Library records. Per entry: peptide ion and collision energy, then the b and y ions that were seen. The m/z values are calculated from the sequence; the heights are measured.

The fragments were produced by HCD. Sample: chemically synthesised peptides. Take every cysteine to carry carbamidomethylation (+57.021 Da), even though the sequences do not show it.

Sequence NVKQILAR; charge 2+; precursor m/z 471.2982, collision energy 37
(175.1190, 26%) <y1>
(214.1186, 7%) <b2>
(246.1561, 9%) <y2>
(342.2136, 8%) <b3>
(359.2401, 19%) <y3>
(364.7425, 20%) <y6 2+>
(414.2767, 3%) <y7 2+>
(470.2722, 3%) <b4>
(472.3242, 50%) <y4>
(583.3562, 19%) <b5>
(600.3828, 100%) <y5>
(728.4777, 97%) <y6>
(827.5461, 4%) <y7>

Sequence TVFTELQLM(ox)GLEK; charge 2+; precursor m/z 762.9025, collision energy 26
(147.1128, 11%) <y1>
(201.1234, 100%) <b2>
(276.1554, 17%) <y2>
(348.1918, 25%) <b3>
(389.2395, 4%) <y3>
(417.7231, 2%) <y7 2+>
(446.2609, 36%) <y4>
(449.2395, 11%) <b4>
(474.2652, 3%) <y8 2+>
(538.7864, 5%) <y9 2+>
(578.2820, 11%) <b5>
(589.3103, 9%) <y10 2+>
(593.2963, 39%) <y5>
(662.8445, 57%) <y11 2+>
(691.3661, 7%) <b6>
(706.3804, 51%) <y6>
(712.3787, 1%) <y12 2+>
(819.4247, 6%) <b7>
(834.4390, 69%) <y7>
(932.5088, 6%) <b8>
(947.5230, 84%) <y8>
(1076.5657, 55%) <y9>
(1079.5442, 2%) <b9>
(1136.5657, 2%) <b10>
(1177.6133, 75%) <y10>
(1249.6497, 2%) <b11>
(1324.6818, 89%) <y11>
(1378.6923, 2%) <b12>

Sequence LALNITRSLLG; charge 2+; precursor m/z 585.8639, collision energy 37
(185.1284, 60%) <b2>
(189.1234, 18%) <y2>
(298.2125, 7%) <b3>
(391.7478, 2%) <b7 2+>
(412.2554, 10%) <b4>
(435.2638, 2%) <b8 2+>
(525.3395, 2%) <b5>
(545.3406, 10%) <y5>
(646.3882, 65%) <y6>
(759.4723, 50%) <y7>
(782.4883, 7%) <b7>
(869.5203, 24%) <b8>
(873.5153, 100%) <y8>
(982.6044, 23%) <b9>
(986.5993, 57%) <y9>
(1057.6365, 25%) <y10>

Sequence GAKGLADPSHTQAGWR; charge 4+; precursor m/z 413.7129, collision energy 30
(129.0659, 14%) <b2>
(175.1190, 18%) <y1>
(257.1608, 4%) <b3>
(307.1689, 2%) <b7 2+>
(314.1823, 15%) <b4>
(347.1738, 21%) <y9 3+>
(361.1983, 8%) <y2>
(418.2197, 36%) <y3>
(427.2664, 71%) <b5>
(428.2146, 68%) <y7 2+>
(471.7307, 29%) <y8 2+>
(489.2568, 40%) <y4>
(498.3035, 40%) <b6>
(520.2570, 100%) <y9 2+>
(577.7705, 12%) <y10 2+>
(613.3304, 13%) <b7>
(617.3154, 38%) <y5>
(718.3631, 75%) <y6>
(855.4220, 21%) <y7>
(942.4540, 22%) <y8>

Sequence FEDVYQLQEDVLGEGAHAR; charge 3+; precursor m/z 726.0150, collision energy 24
(175.1190, 4%) <y1>
(246.1561, 4%) <y2>
(256.1404, 2%) <y5 2+>
(277.1183, 43%) <b2>
(349.1725, 5%) <y7 2+>
(383.2150, 5%) <y3>
(392.1452, 51%) <b3>
(405.7145, 6%) <y8 2+>
(454.2521, 2%) <y4>
(455.2487, 3%) <y9 2+>
(491.2137, 20%) <b4>
(511.2736, 12%) <y5>
(512.7621, 2%) <y10 2+>
(577.2834, 6%) <y11 2+>
(640.3162, 6%) <y6>
(641.3127, 19%) <y12 2+>
(654.2770, 8%) <b5>
(697.3376, 43%) <y7>
(697.8548, 33%) <y13 2+>
(761.8840, 37%) <y14 2+>
(782.3356, 7%) <b6>
(810.4217, 22%) <y8>
(843.4157, 100%) <y15 2+>
(892.9500, 19%) <y16 2+>
(895.4196, 4%) <b7>
(909.4901, 6%) <y9>
(950.4634, 85%) <y17 2+>
(1014.9847, 11%) <y18 2+>
(1023.4782, 2%) <b8>
(1024.5171, 7%) <y10>
(1153.5596, 8%) <y11>
(1267.5477, 6%) <b10>
(1281.6182, 5%) <y12>
(1366.6161, 3%) <b11>
(1394.7023, 3%) <y13>

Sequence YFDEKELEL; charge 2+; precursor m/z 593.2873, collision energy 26
(132.1019, 27%) <y1>
(261.1445, 6%) <y2>
(311.1390, 28%) <b2>
(426.1660, 7%) <b3>
(463.2187, 5%) <b7 2+>
(511.7557, 4%) <y8 2+>
(527.7401, 9%) <b8 2+>
(555.2086, 5%) <b4>
(631.3661, 7%) <y5>
(683.3035, 3%) <b5>
(760.4087, 14%) <y6>
(812.3461, 11%) <b6>
(875.4357, 100%) <y7>
(925.4302, 24%) <b7>
(1022.5041, 29%) <y8>
(1054.4728, 34%) <b8>

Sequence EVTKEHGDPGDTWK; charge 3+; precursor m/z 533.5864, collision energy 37
(147.1128, 47%) <y1>
(229.1183, 11%) <b2>
(330.1660, 2%) <b3>
(333.1921, 31%) <y2>
(352.1741, 29%) <y6 2+>
(434.2398, 29%) <y3>
(448.7090, 3%) <b8 2+>
(506.7278, 14%) <y9 2+>
(549.2667, 8%) <y4>
(571.2491, 5%) <y10 2+>
(583.2596, 3%) <b11 2+>
(606.2882, 24%) <y5>
(635.2966, 6%) <y11 2+>
(685.8204, 13%) <y12 2+>
(703.3409, 100%) <y6>
(724.3624, 2%) <b6>
(735.3546, 2%) <y13 2+>
(818.3679, 5%) <y7>
(875.3893, 13%) <y8>
(896.4108, 6%) <b8>
(1012.4483, 8%) <y9>
(1141.4908, 4%) <y10>

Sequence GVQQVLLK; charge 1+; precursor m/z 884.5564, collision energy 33
(147.1128, 17%) <y1>
(157.0972, 14%) <b2>
(260.1969, 16%) <y2>
(285.1557, 58%) <b3>
(373.2809, 45%) <y3>
(413.2143, 74%) <b4>
(472.3493, 37%) <y4>
(512.2827, 100%) <b5>
(600.4079, 19%) <y5>
(625.3668, 54%) <b6>
(728.4665, 21%) <y6>
(738.4509, 22%) <b7>

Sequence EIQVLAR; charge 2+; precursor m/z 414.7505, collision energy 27
(175.1190, 15%) <y1>
(243.1339, 9%) <b2>
(246.1561, 38%) <y2>
(293.6872, 7%) <y5 2+>
(350.2292, 2%) <y6 2+>
(359.2401, 74%) <y3>
(371.1925, 4%) <b3>
(458.3085, 79%) <y4>
(586.3671, 100%) <y5>
(699.4512, 1%) <y6>